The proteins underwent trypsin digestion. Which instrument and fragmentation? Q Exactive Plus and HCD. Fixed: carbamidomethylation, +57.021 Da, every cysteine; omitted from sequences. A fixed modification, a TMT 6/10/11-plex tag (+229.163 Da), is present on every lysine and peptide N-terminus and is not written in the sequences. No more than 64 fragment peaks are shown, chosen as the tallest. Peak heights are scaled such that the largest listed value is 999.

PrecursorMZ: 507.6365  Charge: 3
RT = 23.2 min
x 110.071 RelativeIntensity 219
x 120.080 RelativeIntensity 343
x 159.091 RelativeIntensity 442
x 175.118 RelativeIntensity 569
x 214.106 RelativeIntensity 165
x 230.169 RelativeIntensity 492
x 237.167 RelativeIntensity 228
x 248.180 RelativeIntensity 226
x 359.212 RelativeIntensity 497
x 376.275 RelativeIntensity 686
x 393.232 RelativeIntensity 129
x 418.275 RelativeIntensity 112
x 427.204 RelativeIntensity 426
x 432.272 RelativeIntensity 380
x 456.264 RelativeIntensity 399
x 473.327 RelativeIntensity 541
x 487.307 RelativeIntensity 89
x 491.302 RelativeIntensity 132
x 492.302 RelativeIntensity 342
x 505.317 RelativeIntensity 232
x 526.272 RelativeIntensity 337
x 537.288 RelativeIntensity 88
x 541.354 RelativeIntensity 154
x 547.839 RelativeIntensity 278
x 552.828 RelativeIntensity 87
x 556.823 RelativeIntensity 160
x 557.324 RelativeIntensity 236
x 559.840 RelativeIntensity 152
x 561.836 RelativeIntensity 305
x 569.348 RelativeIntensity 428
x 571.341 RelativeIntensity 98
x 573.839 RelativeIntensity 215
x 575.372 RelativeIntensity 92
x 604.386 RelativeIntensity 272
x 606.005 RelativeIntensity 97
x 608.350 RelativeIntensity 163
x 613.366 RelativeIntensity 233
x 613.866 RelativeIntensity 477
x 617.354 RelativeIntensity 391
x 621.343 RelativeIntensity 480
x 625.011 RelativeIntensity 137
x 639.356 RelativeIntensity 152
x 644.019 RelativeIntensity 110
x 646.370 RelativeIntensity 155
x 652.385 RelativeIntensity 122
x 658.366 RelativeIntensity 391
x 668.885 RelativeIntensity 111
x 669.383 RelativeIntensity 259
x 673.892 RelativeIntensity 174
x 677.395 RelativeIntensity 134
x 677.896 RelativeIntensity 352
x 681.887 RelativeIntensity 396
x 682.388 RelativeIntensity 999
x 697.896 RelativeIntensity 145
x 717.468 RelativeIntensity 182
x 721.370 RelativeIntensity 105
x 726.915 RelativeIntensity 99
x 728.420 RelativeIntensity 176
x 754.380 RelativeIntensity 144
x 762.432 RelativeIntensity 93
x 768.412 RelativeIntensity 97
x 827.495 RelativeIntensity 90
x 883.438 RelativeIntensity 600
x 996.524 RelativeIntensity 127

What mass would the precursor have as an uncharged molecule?
It is 1519.888 Da, since (m/z − 1.00728) × 3 gives that value.

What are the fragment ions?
{"175.118": "y1 +R", "658.366": "y5", "432.272": "b3^2+ +FKE", "573.839": "b5^2+ +PW", "617.354": "b6^2+ +S", "673.892": "b7^2+ +L", "717.468": "b2-17", "608.350": "b6-18^2+", "120.080": "imm(F)", "159.091": "imm(W)", "230.169": "tag ion"}

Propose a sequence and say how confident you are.
- FKEPWSLR: 0.90

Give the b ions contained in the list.
b3, b5, b6 and b7.

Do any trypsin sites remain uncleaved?
Yes: after K2 (1 in all).

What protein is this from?
Acyltransferase-like protein (CTHT_0031150, G0S4J1, Chaetomium thermophilum), residues 376 to 383.